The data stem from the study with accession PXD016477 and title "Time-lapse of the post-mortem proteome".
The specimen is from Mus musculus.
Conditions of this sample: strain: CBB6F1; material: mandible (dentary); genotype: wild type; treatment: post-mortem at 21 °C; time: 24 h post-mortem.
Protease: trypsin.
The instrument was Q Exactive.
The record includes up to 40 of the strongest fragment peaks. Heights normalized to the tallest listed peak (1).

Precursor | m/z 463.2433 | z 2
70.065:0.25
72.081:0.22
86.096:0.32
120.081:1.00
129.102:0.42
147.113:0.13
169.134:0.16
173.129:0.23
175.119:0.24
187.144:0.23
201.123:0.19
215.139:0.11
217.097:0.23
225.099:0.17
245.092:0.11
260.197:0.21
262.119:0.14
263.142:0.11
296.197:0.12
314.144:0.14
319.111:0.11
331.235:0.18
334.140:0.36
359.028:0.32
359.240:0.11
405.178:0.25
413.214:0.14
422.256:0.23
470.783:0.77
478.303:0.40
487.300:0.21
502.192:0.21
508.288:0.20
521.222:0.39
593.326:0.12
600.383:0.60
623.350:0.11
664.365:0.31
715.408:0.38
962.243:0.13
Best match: FNADFALK
Estimated probability: 99%
Modified residues: none | Monoisotopic mass: 924.4705 Da | Error: +1.7 ppm | Intensity explained: 38% | Bonds covered: 6 of 7 | Species: Mus musculus | Termini: one end was not made by the enzyme
Matched peaks:
- 147.113: y(1)
- 260.197: y(2)
- 331.235: y(3)
- 478.303: y(4)
- 593.326: y(5)
- 664.365: y(6)
- 262.119: b(2)
- 129.102: y(1)-H2O
- 245.092: b(2)-NH3
- 334.140: internal ADF
- 405.178: internal ADFA
- 86.096: imm(L/I)
- 120.081: imm(F)